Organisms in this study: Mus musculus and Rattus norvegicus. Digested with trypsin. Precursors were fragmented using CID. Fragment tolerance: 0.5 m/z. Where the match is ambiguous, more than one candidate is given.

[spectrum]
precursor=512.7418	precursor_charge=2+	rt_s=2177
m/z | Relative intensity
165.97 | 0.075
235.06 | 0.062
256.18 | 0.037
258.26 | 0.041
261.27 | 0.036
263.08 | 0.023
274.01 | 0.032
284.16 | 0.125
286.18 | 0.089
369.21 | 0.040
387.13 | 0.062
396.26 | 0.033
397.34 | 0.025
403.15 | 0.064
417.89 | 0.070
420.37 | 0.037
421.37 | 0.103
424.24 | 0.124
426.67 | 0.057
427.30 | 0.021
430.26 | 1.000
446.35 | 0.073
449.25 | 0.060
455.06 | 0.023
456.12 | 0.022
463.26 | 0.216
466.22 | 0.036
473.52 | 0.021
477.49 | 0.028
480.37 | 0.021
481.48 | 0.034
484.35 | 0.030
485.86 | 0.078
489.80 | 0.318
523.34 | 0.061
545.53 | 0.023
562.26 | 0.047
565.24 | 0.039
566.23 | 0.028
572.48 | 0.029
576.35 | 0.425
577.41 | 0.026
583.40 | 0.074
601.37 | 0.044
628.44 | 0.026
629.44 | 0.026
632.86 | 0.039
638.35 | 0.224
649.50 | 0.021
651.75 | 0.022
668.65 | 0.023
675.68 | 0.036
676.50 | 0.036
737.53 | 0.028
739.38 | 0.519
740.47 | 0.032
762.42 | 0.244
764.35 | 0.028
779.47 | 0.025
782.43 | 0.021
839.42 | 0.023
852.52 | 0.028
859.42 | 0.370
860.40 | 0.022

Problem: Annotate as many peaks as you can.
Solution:
463.26	y3 +C[+57.0215]QR
576.35	y4 +I
762.42	y5 +W
859.42	y6 +P
430.26	y6++
263.08	b2 +[+27.9949]-HP
449.25	b3 +W
562.26	b4 +I
286.18	y2-NH3
421.37	a3
577.41	y4 isotope
860.40	y6 isotope

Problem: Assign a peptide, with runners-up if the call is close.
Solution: [+27.9949]-HPWIC[+57.0215]QR 90%

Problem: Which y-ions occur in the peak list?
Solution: y3, y4, y5 and y6.

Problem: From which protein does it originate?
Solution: Calcium/calmodulin-dependent protein kinase type II subunit delta (Camk2d, Q6PHZ2, Mus musculus), residues 269 to 275 (not unique: other genes encoding it, 1).

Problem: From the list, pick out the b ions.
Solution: b2, b3 and b4.